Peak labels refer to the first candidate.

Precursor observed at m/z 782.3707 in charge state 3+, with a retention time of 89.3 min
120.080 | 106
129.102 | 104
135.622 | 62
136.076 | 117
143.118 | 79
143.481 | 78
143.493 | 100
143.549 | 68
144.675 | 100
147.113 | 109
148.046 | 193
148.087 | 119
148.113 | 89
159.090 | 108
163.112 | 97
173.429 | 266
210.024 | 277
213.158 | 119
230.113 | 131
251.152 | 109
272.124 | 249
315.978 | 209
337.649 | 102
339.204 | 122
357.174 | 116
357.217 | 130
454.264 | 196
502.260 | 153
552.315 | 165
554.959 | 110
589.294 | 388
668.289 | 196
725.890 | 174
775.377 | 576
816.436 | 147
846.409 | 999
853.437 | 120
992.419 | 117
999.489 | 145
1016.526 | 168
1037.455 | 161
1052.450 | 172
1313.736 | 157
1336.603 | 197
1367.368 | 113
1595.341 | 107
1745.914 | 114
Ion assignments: none made
Top candidate: no peptide assigned

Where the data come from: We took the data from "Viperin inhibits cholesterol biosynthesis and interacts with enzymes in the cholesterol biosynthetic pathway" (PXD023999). Taxon: Homo sapiens. Experimental condition: strain: HEK293T; material: cells; genotype: 3x-FLAG empty vector; treatment: anti-FLAG pull-down; extract: anti-FLAG immunoprecipitation. Digestion protease: trypsin. Spectra from Orbitrap Fusion, fragmentation method HCD.